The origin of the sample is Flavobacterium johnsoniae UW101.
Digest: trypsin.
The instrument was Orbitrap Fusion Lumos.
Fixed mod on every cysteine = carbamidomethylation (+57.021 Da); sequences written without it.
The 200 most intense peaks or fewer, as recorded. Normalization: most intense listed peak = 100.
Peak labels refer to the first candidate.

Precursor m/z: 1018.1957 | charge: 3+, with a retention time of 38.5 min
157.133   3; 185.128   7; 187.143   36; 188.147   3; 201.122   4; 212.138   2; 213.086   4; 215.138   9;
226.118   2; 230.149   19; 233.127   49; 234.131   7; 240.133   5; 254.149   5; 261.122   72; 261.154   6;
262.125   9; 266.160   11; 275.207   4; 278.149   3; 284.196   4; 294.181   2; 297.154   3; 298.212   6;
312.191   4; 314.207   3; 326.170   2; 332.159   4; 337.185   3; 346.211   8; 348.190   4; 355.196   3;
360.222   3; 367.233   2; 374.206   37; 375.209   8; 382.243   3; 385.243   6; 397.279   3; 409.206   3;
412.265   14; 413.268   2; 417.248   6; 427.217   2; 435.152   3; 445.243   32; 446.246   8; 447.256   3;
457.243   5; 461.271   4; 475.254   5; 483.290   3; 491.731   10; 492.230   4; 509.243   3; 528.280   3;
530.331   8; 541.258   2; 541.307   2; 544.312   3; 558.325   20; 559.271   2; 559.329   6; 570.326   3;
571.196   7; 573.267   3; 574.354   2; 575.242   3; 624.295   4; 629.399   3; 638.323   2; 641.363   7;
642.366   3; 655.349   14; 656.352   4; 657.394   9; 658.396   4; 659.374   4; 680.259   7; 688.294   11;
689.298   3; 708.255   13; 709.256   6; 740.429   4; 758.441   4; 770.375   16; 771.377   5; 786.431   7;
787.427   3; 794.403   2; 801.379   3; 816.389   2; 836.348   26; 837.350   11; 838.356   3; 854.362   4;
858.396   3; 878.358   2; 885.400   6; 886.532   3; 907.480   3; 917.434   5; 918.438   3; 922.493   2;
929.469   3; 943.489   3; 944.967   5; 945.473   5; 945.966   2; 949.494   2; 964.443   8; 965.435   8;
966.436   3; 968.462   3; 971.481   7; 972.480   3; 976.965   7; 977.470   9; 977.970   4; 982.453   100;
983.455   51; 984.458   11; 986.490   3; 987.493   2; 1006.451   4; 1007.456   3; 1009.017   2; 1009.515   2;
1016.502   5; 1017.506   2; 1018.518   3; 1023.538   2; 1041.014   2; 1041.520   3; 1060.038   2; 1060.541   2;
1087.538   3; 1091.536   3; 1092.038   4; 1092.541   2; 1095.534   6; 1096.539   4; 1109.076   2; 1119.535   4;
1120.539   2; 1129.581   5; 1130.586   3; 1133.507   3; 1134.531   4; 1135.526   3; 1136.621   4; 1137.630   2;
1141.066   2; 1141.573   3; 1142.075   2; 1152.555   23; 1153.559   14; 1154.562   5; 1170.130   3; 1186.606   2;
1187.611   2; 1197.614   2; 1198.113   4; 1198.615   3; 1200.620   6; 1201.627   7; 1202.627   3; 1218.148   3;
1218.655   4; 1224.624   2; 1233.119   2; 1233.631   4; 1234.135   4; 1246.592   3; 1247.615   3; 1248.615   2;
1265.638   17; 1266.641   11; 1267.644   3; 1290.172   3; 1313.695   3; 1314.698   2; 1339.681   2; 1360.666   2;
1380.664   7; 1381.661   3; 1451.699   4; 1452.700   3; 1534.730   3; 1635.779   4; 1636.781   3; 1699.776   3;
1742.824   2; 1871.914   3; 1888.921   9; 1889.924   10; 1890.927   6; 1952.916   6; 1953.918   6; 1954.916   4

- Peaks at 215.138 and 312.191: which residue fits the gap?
  The step is 97.053; proline (P) has residue mass 97.053 and matches it.

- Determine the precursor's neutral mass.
  By the relation M = (m/z − 1.00728) × 3, M is 3051.565 Da.

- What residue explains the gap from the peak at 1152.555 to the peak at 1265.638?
  Gap: 113.083 | Match: leucine or isoleucine (L/I) | Residue mass: 113.084

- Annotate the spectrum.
  y2 +KK at 275.207, y3 +H at 412.265, y4 +E at 541.307, y5 +N at 655.349, y6 +D at 770.375, y7 +D at 885.400, y8 +P at 982.453, y8++ at 491.731, y9 +I at 1095.534, y10 +G at 1152.555, y11 +L at 1265.638, y12 +D at 1380.664, y13 +A at 1451.699, y15 +TM[+15.9949] at 1699.776, y18 +PGV at 1952.916, y18++ at 976.965, y19++ +K at 1041.014, y20++ +T at 1091.536, y21++ +V at 1141.066, y22++ +L at 1197.614, y23++ +A at 1233.119, b2 +TL at 215.138, b3 +P at 312.191, b4 +Y at 475.254, b6 +IA at 659.374, y5-NH3 at 638.323, y8-H2O at 964.443, y8-NH3 at 965.435, y14-CH4SO at 1534.730, y15-CH4SO at 1635.779, y18-CH4SO at 1888.921, y18-CH4SO++ at 944.967, y18-NH3++ at 968.462, y19-CH4SO++ at 1009.017, y21-CH4SO++ at 1109.076, y23-NH3++ at 1224.624, b3-H2O at 294.181, b4-H2O at 457.243, b5-H2O at 570.326, b6-H2O at 641.363, a2 at 187.143, a3 at 284.196, a4 at 447.256, PGV internal at 254.149, IAL internal at 298.212, LVT internal at 314.207, IPD internal at 326.170, YIA internal at 348.190, PGVT internal at 355.196, LPY internal at 374.206, KPGV internal at 382.243, ALVT internal at 385.243, IALV internal at 397.279, TM[+15.9949]AD internal at 435.152, PYIA internal at 445.243, YIAL internal at 461.271, NEHK internal at 509.243, PYIAL internal at 558.325, PDDNE internal at 571.196, PGVTM[+15.9949]A internal at 573.267, PYIALV internal at 657.394, PDDNEH internal at 708.255, a2 isotope at 188.147, LPY internal isotope at 375.209, y3 isotope at 413.268, PYIA internal isotope at 446.246, y8++ isotope at 492.230, PYIAL internal isotope at 559.329, b6-H2O isotope at 642.366, y5 isotope at 656.352, PYIALV internal isotope at 658.396, PDDNEH internal isotope at 709.256, y6 isotope at 771.377, y18-CH4SO++ isotope at 945.473, y8-NH3 isotope at 966.436, y18++ isotope at 977.470, y18++ 2nd isotope at 977.970, y8 isotope at 983.455, y8 2nd isotope at 984.458, y19-CH4SO++ isotope at 1009.515, y19++ isotope at 1041.520, y20++ isotope at 1092.038, y20++ 2nd isotope at 1092.541, y9 isotope at 1096.539, y21++ isotope at 1141.573, y21++ 2nd isotope at 1142.075, y10 isotope at 1153.559, y10 2nd isotope at 1154.562, y22++ isotope at 1198.113, y22++ 2nd isotope at 1198.615, y23++ isotope at 1233.631, y23++ 2nd isotope at 1234.135, y11 isotope at 1266.641, y11 2nd isotope at 1267.644, y12 isotope at 1381.661, y13 isotope at 1452.700, y15-CH4SO isotope at 1636.781, y18-CH4SO isotope at 1889.924, y18-CH4SO 2nd isotope at 1890.927, y18 isotope at 1953.918, y18 2nd isotope at 1954.916

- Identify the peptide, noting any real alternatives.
  TLPYIALVTKPGVTM[+15.9949]ADLGIPDDNEHKK
Est. probability: 95%
Close rivals: TLPYIAVLTKPGVTM[+15.9949]ADLGIPDDNEHKK - 5%
The order of two neighbouring residues is in doubt.

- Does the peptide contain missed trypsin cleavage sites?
  Missed cleavages: 1; C-terminal to K27.